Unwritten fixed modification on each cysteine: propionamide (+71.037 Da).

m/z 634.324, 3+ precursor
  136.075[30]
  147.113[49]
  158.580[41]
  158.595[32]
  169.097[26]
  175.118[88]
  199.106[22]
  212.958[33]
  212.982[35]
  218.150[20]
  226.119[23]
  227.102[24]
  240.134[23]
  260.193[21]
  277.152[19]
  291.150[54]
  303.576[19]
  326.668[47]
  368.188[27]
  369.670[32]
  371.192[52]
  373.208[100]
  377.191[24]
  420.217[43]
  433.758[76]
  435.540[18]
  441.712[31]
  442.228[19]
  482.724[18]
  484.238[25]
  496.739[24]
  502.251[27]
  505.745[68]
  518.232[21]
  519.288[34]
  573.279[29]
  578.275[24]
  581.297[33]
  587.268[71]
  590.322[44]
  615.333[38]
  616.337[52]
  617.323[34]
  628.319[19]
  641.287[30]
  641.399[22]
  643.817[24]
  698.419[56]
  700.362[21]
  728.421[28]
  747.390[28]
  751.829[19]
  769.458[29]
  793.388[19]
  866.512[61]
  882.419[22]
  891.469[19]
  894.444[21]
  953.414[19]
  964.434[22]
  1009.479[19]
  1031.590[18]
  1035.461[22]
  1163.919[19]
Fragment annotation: 136.075 (imm. Y); 147.113 (y1+); 291.150 (b4++); 326.668 (b5++); 368.188 (b6-H2O++); 373.208 (y3+); 377.191 (b6++); 441.712 (b7++); 484.238 (y4-H2O+); 496.739 (b8-H2O++); 502.251 (y4+); 505.745 (b8++); 578.275 (b9-H2O++); 581.297 (b4+); 587.268 (b9++); 615.333 (y5+); 628.319 (p-H2O+++); 643.817 (b10++); 700.362 (b11++); 728.421 (y6+); 882.419 (b7+); 891.469 (y7+)
Peptide call: TRWHATEQYIIEPEK
Confidence in the match: firm, 99%
PTMs: none
Molecular formula: C86H129N23O26
Calculated monoisotopic mass: 1899.9479 Da
Explained intensity: 38%
Bonds covered: 10 of 14
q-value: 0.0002
Protein match: Dimethylglycine dehydrogenase (DMGDH, F1MDJ6)
Order not fixed by the main ion series: T1-H4, P13-E14
Further peaks fit a co-eluting peptide: LTHSDSPPEAPAGPLGQVK (3+), giving 641.287 (b6+); 641.399 (y6+); 698.419 (y7+); 769.458 (y8+); 866.512 (y9+); 964.434 (b9+)

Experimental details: The sample analysed here came from Bos taurus. Experimental condition: strain: German Holstein; material: kidney cortex and medulla; medium: total mixed ration, 15% crude protein. The digesting enzyme was trypsin. The mass spectrometer used for acquisition was Q Exactive HF.